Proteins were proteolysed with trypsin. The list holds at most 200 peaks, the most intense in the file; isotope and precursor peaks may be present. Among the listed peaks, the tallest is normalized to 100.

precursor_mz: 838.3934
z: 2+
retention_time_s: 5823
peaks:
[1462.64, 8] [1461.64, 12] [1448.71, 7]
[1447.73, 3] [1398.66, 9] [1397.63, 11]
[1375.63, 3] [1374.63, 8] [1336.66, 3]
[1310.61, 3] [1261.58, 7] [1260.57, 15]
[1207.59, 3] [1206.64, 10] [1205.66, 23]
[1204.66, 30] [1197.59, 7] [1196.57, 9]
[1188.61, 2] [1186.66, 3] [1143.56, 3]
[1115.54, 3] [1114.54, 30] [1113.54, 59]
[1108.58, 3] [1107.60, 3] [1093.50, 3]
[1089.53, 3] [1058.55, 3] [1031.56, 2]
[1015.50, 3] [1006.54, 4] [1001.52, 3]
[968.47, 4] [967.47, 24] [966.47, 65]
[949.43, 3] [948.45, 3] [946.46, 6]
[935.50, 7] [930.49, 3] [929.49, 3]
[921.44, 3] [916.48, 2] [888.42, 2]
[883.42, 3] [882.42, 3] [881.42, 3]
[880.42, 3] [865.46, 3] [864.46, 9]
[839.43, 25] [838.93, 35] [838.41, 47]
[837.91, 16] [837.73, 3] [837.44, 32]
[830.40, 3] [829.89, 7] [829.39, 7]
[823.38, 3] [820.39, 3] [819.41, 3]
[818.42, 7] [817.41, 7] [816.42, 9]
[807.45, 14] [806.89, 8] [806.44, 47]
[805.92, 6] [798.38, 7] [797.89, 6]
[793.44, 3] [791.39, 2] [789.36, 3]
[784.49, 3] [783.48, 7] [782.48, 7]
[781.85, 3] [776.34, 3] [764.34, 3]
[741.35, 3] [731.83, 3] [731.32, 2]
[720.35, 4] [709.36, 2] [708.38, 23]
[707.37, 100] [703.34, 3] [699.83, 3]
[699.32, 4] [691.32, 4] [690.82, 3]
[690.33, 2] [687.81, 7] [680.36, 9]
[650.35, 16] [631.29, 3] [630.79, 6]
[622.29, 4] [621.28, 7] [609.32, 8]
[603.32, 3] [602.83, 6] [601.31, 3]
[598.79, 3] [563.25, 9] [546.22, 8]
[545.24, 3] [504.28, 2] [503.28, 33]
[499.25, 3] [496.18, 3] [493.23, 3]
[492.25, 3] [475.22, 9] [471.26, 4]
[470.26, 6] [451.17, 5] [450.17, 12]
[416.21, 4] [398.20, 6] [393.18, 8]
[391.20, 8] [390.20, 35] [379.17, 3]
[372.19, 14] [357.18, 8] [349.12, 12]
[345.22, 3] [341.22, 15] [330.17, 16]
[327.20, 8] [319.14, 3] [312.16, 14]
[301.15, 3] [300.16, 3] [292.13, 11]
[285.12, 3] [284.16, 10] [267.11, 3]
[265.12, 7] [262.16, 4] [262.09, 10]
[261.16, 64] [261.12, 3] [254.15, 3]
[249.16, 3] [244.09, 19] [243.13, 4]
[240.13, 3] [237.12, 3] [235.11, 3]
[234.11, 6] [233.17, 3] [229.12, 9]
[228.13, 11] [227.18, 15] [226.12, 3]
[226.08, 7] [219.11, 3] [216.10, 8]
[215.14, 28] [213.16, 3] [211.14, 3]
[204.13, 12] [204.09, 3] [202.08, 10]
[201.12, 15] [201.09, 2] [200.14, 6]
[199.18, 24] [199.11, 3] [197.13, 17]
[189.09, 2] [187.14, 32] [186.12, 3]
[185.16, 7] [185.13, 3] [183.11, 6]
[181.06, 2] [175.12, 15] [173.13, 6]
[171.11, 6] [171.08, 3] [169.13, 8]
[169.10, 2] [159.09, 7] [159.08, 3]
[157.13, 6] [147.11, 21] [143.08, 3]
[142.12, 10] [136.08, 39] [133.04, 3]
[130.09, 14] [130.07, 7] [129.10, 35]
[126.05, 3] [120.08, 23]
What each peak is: 147.11 (y1 +K), 204.13 (y2 +G), 261.16 (y3 +G), 390.20 (y4 +E), 503.28 (y5 +L), 650.35 (y6 +F), 707.37 (y7 +G), 806.44 (y8 +V), 966.47 (y9 +C[Carbamidomethyl]), 1113.54 (y10 +F), 1260.57 (y11 +M[Oxidation]), 630.79 (y11++), 1374.63 (y12 +N), 687.81 (y12++), 1461.64 (y13 +S), 781.85 (y14++ +T), 215.14 (b2 +IT), 416.21 (b4 +SN), 563.25 (b5 +M[Oxidation]), 129.10 (y1-H2O), 130.09 (y1-NH3), 186.12 (y2-H2O), 372.19 (y4-H2O), 1196.57 (y11-CH4SO), 598.79 (y11-CH4SO++), 197.13 (b2-H2O), 284.16 (b3-H2O), 398.20 (b4-H2O), 499.25 (b5-CH4SO), 545.24 (b5-H2O), 546.22 (b5-NH3), 1397.63 (b12-H2O), 187.14 (a2), 829.39 (precursor-H2O++), 171.08 (internal TS-H2O), 189.09 (internal TS), 202.08 (internal SN), 226.08 (internal EGG-H2O), 243.13 (internal LE), 244.09 (internal EGG), 262.09 (internal NM[Oxidation]), 300.16 (internal LEG), 349.12 (internal SNM[Oxidation]), 357.18 (internal LEGG), 450.17 (internal TSNM[Oxidation]), 496.18 (internal SNM[Oxidation]F), 120.08 (Imm-F), 133.04 (Imm-C(cam)), 262.16 (y3 iso1), 451.17 (internal TSNM[Oxidation] iso1), 631.29 (y11++ iso1), 708.38 (y7 iso1), 807.45 (y8 iso1), 829.89 (precursor-H2O++ iso1), 967.47 (y9 iso1), 968.47 (y9 iso2), 1114.54 (y10 iso1), 1115.54 (y10 iso2), 1261.58 (y11 iso1), 1375.63 (y12 iso1), 1462.64 (y13 iso1)
Proposed peptides:
- ITSNM[Oxidation]FC[Carbamidomethyl]VGFLEGGK - high, 98%
Formula: C73H114N18O23S2
Calculated mass: 1674.7746 Da
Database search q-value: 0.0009